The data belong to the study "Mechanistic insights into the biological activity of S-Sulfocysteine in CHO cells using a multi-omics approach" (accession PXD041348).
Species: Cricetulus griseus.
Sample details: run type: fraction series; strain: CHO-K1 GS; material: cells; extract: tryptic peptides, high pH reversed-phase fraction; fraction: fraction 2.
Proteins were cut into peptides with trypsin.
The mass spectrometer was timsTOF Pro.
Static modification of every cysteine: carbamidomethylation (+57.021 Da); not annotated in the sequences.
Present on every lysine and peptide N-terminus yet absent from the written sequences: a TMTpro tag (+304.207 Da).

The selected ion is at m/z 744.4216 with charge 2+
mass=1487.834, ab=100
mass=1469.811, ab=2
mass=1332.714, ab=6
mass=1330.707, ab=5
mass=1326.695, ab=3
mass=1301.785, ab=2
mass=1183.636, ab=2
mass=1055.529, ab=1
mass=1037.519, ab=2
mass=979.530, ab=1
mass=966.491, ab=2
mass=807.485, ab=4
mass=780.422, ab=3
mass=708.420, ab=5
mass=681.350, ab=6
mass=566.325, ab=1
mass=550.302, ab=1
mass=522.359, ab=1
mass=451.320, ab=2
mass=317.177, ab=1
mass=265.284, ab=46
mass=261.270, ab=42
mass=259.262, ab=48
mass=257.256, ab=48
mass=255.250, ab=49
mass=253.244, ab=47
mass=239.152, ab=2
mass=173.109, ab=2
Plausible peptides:
#1 GFGDVGEAK | 90%
Modified residues: only the fixed ones
Molecular formula: C54[13C]14H108N12[15N]4O20
Precursor mass error: +0.6 ppm
Intensity explained: 29%
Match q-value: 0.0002
Protein match: Ubiquitin-associated protein 2-like isoform X29 (Ubap2l, A0A9J7JBD5)
Residues: 376-384
Order not fixed by the main ion series: G1-F2, G6-E7
Ions assigned: y1+ = 451.320, y2+ = 522.359, y4+ = 708.420, y5+ = 807.485, y7+ = 979.530, b3+ = 566.325, b4+ = 681.350, b5+ = 780.422, b7+ = 966.491, b8+ = 1037.519, p+ = 1487.834